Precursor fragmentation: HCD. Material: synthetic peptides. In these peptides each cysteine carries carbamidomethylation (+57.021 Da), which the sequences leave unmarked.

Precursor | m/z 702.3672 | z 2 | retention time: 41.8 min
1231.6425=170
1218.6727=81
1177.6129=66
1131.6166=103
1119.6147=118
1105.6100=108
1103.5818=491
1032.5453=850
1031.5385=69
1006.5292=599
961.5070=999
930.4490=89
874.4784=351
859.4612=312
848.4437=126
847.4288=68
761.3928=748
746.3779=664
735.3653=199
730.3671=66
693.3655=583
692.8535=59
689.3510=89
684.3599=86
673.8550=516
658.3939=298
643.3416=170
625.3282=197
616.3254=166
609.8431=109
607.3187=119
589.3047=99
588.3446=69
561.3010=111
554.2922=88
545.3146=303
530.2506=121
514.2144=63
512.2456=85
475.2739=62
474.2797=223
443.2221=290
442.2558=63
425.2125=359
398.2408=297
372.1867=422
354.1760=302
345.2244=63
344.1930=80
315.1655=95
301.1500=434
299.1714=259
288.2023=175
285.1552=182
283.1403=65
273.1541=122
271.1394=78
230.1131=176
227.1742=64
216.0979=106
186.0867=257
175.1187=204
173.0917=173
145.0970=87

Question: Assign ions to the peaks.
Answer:
961.5070: y8
1032.5453: y9
761.3928: y6
693.3655: prec-H2O++
1103.5818: y10
301.1500: b4
372.1867: b5
425.2125: b6-H2O
874.4784: y7
545.3146: y4
354.1760: b5-H2O
443.2221: b6
474.2797: y3
175.1187: y1
625.3282: b8-H2O
230.1131: b3
288.2023: y2
173.0917: b2
1231.6425: y12
643.3416: b8
616.3254: y12++
273.1541: a4
530.2506: b7
607.3187: y12-H2O++
930.4490: b11
145.0970: a2
512.2456: b7-H2O
344.1930: a5
271.1394: int. AGAA
730.3671: b9
283.1403: b4-H2O

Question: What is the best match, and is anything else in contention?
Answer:
- TAGAAASLSEAWLR 99%

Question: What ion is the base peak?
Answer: The peak at m/z 961.5070 belongs to y8, i.e. the last 8 residues (SLSEAWLR), charge 1+.

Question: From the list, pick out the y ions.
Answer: y1, y2, y3, y4, y6, y7, y8, y9, y10 and y12.